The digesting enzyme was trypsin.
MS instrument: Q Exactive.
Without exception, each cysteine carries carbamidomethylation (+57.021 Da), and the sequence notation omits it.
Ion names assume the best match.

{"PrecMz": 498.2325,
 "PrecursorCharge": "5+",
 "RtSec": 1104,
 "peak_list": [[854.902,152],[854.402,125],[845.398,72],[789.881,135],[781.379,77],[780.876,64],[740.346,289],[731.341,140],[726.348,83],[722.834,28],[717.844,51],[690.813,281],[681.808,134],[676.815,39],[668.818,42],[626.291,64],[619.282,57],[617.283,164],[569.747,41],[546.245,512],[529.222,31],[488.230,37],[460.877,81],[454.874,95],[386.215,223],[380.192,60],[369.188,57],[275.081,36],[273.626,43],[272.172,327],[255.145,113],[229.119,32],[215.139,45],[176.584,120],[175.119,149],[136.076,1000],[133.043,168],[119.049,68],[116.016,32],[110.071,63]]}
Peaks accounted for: 110.071 -> imm H, 133.043 -> imm C(cam), 136.076 -> imm Y, 175.119 -> y1, 215.139 -> a2, 229.119 -> internal EV, 255.145 -> y2-NH3, 272.172 -> y2, 273.626 -> y4++, 275.081 -> internal CN, 369.188 -> y3-NH3, 380.192 -> b3, 386.215 -> y3, 460.877 -> b11+++, 529.222 -> y4-NH3, 546.245 -> y4, 617.283 -> y5, 626.291 -> b10++, 681.808 -> b11-H2O++, 690.813 -> b11++, 731.341 -> b12-H2O++, 740.346 -> b12++, 780.876 -> b13-H2O++, 781.379 -> b13-H2O++ M+1, 789.881 -> b13++, 845.398 -> b14-H2O++, 854.402 -> b14++, 854.902 -> b14++ M+1
Suggested sequence: EIHKEEYAHNEVVEYACNPR, 99%
Theoretical neutral mass: 2486.1285 Da
Intensity explained: 87%
Backbone bonds with an ion: 11 of 19